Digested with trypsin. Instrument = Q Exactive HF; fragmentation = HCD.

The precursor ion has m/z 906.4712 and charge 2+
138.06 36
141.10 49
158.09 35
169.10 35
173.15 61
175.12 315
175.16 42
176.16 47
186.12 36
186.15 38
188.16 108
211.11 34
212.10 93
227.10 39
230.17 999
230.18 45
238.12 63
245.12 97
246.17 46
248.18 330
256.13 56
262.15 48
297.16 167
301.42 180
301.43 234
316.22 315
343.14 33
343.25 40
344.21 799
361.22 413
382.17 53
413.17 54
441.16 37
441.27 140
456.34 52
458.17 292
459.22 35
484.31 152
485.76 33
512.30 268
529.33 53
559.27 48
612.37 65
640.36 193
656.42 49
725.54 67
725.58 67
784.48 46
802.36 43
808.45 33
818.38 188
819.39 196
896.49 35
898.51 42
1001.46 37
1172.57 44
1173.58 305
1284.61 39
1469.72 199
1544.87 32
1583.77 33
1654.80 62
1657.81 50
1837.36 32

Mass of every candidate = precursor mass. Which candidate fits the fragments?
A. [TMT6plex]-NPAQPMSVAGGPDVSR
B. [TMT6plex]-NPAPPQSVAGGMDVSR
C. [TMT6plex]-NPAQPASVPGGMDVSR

(C)
Counting the matched b and y ions gives 8 for A, 6 for B and 10 for C.

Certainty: very strong
Marked peaks:
  158.09 y1-NH3
  175.12 y1
  212.10 internal PGG
  230.17 tag ion
  238.12 internal PAS-H2O
  245.12 y2-NH3
  256.13 internal PAS
  262.15 y2
  297.16 internal PAQ
  316.22 a1
  343.14 internal PGGM
  344.21 b1
  361.22 y3
  441.27 b2
  458.17 internal PGGMD
  459.22 y4-NH3
  484.31 a3
  512.30 b3
  612.37 a4
  640.36 b4
  808.45 b6
  818.38 y8
  819.39 y8 13C
  1172.57 y12